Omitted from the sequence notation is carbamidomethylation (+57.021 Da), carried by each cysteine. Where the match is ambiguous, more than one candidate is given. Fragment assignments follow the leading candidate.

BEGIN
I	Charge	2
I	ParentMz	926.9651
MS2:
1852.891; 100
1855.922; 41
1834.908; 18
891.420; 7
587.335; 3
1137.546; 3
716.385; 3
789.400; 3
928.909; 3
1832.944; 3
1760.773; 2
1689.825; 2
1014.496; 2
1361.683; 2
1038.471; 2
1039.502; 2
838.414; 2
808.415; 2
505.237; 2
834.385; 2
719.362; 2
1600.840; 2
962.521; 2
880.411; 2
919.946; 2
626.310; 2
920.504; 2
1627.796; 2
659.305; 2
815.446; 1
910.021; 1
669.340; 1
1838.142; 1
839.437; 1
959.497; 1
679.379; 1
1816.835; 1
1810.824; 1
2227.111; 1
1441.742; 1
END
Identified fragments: 505.237 = y(4) | 719.362 = y(6) | 834.385 = y(7) | 891.420 = y(8) | 1038.471 = y(9) | 1137.546 = y(10) | 587.335 = b(5) | 716.385 = b(6) | 815.446 = b(7) | 962.521 = b(8)
Candidates, best first: {"TSLAK[hydroxyisobutyryl]EVFGDTLNESR": "40%"}
Observed mass: 1851.916 Da

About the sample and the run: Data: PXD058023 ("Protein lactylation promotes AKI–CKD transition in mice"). The origin of the sample is Mus musculus. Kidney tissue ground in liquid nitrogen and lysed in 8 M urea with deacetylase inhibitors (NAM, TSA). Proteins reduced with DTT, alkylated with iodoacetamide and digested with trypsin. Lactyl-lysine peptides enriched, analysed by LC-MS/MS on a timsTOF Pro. Sample details: material: kidney. Peptides were generated by digestion with trypsin. Analysis was carried out on timsTOF Pro. These are deconvoluted peaks, so an ion of higher charge, the precursor included, can appear at its 1+ m/z.